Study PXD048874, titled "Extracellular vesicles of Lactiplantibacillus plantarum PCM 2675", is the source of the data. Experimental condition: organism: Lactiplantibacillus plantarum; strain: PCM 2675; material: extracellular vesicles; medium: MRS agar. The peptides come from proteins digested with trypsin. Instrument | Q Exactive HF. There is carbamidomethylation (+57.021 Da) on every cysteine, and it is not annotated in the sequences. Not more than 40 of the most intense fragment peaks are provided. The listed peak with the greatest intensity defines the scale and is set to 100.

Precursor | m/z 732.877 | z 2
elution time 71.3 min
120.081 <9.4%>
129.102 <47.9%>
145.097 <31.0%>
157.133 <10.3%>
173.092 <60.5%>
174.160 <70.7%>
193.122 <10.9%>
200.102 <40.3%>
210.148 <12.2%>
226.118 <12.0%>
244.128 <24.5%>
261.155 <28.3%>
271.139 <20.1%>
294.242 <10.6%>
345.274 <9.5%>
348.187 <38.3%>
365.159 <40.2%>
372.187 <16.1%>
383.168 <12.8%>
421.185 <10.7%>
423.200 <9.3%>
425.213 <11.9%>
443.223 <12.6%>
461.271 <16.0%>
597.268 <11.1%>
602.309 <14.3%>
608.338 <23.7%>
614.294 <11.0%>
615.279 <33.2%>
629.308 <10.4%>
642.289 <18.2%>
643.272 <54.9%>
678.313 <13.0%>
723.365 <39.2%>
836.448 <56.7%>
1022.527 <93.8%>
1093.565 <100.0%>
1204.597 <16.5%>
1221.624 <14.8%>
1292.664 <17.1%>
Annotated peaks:
1093.57,y9+
1022.53,y8+
173.09,b2+
836.45,y7+
129.10,y1-H2O+
200.10,internal AQ
723.37,y6+
348.19,y3+
145.10,a2+
261.16,y2+
244.13,b3+
608.34,y5+
271.14,internal AAQ
1292.66,y11+
1204.60,b11+
372.19,b4+
461.27,y4+
1221.62,y10+
602.31,y10-H2O++
443.22,b5+
226.12,b3-H2O+
425.21,b5-H2O+
629.31,b6+
120.08,Imm-F
Potential peptides:
1) TAAQAWLDFISNK (confidence 99%)
Monoisotopic mass: 1463.7409 Da | Share of listed intensity explained: 69% | Residues the ladder does not order: T1-A2, N12-K13